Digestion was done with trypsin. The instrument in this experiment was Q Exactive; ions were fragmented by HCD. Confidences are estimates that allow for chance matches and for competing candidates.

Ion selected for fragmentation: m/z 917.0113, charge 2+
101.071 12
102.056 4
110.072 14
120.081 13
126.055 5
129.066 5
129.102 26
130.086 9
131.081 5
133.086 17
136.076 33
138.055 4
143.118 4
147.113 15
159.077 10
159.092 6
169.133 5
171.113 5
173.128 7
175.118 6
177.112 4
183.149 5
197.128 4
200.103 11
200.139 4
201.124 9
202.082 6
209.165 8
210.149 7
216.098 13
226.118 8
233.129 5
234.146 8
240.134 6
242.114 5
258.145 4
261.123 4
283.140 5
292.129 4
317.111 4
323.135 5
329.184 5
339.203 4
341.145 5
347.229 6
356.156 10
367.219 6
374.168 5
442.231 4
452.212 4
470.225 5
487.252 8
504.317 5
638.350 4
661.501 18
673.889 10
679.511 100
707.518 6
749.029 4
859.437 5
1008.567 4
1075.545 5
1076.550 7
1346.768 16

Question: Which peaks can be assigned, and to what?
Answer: imm(Q) (101.071), imm(E) (102.056), y1-18 (129.102), y1-17 (130.086), a2 (131.081), imm(Y) (136.076), y1 (147.113), b2 (159.077), y2 (234.146), b3-18 (242.114), int. TNL (329.184), int. LPQ (339.203), y3 (347.229), b4-18 (356.156), b4 (374.168), b5-17 (470.225), b5 (487.252), y5 (638.350), y11^2+ (673.889), y8 (1008.567), y11 (1346.768)

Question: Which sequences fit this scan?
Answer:
- SATNLPQLKELYQLSK	confident

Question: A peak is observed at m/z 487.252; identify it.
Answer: Identity of m/z 487.252: b5 - the first 5 residues (SATNL), charge 1+.